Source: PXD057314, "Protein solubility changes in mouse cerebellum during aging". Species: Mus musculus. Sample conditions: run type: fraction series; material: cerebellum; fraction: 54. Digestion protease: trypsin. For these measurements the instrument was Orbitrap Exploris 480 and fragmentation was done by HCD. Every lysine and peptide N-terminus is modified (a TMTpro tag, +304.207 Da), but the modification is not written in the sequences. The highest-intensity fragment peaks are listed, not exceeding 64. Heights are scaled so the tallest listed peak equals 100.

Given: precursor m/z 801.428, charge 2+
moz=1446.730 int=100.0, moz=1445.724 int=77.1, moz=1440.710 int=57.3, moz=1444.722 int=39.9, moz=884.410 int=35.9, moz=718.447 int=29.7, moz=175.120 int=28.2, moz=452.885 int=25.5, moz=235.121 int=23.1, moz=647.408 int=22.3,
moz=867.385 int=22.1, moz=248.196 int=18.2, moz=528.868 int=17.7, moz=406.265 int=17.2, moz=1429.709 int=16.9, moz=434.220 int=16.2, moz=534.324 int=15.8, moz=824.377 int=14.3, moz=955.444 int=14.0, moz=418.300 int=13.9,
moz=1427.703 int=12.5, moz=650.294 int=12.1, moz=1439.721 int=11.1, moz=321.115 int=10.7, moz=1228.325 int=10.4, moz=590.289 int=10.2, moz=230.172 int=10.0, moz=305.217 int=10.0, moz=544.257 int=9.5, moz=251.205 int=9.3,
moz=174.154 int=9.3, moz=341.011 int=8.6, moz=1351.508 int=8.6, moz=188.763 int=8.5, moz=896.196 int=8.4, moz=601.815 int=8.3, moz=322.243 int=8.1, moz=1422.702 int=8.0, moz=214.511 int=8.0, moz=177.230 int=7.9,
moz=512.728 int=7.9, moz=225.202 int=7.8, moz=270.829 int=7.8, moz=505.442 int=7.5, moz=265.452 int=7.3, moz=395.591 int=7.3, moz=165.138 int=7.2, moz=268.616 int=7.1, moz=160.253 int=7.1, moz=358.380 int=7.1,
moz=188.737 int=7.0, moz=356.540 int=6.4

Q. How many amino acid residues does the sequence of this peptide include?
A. 11 residues in total.

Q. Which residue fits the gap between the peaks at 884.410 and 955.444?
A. Taking the difference yields 71.034, in agreement with alanine (A), residue mass 71.037.

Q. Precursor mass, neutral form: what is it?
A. In daltons, 1600.841, from (m/z − 1.00728) × 2.

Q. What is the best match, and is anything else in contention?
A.
  TQLAPHSEQMR 99%

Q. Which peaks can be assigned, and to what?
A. {"y1+": 175.120, "y3+": 434.220, "y5+": 650.294, "y7+": 884.410, "y8+": 955.444, "b1+": 406.265, "b2+": 534.324, "b3+": 647.408, "b4+": 718.447, "y7-NH3+": 867.385, "y10-NH3++": 590.289, "cleaved tag": 305.217}

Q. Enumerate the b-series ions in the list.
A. b1, b2, b3 and b4.

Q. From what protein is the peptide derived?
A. Apolipoprotein A-I (Apoa1, Q00623), residues 184 to 194.

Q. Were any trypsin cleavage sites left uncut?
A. No missed cleavages.

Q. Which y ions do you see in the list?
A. y1, y3, y5, y7 and y8.